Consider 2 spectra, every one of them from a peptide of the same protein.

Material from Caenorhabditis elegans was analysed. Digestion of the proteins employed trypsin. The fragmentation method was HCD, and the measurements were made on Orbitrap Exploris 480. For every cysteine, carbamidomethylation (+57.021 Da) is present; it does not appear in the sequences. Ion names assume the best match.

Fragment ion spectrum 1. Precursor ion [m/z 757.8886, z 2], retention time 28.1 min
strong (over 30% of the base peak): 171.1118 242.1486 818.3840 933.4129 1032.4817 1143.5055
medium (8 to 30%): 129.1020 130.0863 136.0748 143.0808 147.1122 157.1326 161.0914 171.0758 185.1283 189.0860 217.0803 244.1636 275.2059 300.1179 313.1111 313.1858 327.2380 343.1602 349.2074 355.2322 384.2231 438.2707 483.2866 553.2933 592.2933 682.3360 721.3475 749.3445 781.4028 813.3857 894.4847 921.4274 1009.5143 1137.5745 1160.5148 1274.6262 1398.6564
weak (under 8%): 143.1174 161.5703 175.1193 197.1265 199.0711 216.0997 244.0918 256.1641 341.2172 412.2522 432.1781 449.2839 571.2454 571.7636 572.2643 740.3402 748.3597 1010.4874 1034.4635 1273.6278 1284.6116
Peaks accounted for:
| m/z | ion |
|---|---|
| 147.1122 | y(1) +K |
| 349.2074 | y(3) +TT |
| 592.2933 | y(6) +GGE |
| 818.3840 | y(8) +PE |
| 933.4129 | y(9) +D |
| 1032.4817 | y(10) +V |
| 1273.6278 | y(12) +LQ |
| 171.1118 | b(2) +VA |
| 242.1486 | b(3) +A |
| 355.2322 | b(4) +L |
| 483.2866 | b(5) +Q |
| 129.1020 | y(1)-18 |
| 130.0863 | y(1)-17 |
| 1143.5055 | y(11)-17 |
| 571.7636 | y(11)-18^2 |
| 572.2643 | y(11)-17^2 |
| 1398.6564 | y(14)-17 |
| 143.1174 | a(2) |
| 327.2380 | a(4) |
| 143.0808 | int(AA) |
| 157.1326 | int(AL-28) |
| 185.1283 | int(AL) |
| 244.0918 | int(EGG) |
| 256.1641 | int(AAL) |
| 313.1858 | int(ALQ) |
| 341.2172 | int(LQV) |
| 343.1602 | int(QVD) |
| 384.2231 | int(AALQ) |
| 412.2522 | int(ALQV) |
| 1274.6262 | y(12) isotope |
Putative peptide: VAALQVDPEGGETTK
Confidence: 0.99

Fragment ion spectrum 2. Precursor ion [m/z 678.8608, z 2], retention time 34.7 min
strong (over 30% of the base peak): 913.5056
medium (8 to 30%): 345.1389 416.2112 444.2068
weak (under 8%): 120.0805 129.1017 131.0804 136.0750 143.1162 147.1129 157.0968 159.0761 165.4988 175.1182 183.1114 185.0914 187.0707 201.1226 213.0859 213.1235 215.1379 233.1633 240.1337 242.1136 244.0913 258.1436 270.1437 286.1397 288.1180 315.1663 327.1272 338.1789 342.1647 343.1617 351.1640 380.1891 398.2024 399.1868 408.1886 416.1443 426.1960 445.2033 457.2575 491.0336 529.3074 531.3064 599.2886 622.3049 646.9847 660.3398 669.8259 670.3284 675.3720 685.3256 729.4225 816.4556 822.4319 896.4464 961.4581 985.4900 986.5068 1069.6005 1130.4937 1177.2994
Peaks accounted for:
| m/z | ion |
|---|---|
| 175.1182 | y(1) +R |
| 529.3074 | y(5) |
| 729.4225 | y(7) +SI |
| 816.4556 | y(8) +S |
| 913.5056 | y(9) +P |
| 457.2575 | y(9)^2 |
| 1069.6005 | y(11) +GV |
| 159.0761 | b(2) +TG |
| 288.1180 | b(3) +E |
| 345.1389 | b(4) +G |
| 444.2068 | b(5) +V |
| 327.1272 | b(4)-18 |
| 426.1960 | b(5)-18 |
| 131.0804 | a(2) |
| 416.2112 | a(5) |
| 129.1017 | int(GV-28) |
| 157.0968 | int(GV) |
| 183.1114 | int(SI-18) |
| 185.0914 | int(PS) |
| 187.0707 | int(GE) |
| 201.1226 | int(SI) |
| 240.1337 | int(SGL-18) |
| 242.1136 | int(PSG) |
| 244.0913 | int(GEG) |
| 258.1436 | int(SGL) |
| 286.1397 | int(EGV) |
| 343.1617 | int(GEGV) |
Putative peptide: TGEGVPSSIPSGLR
Confidence: 0.99

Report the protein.
Neuroglian (sax-7, Q53U87).

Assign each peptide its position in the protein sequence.
TGEGVPSSIPSGLR (857-870), VAALQVDPEGGETTK (1179-1193).

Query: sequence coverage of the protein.
The peptides cover 29 of the 1331 residues, i.e. 2%.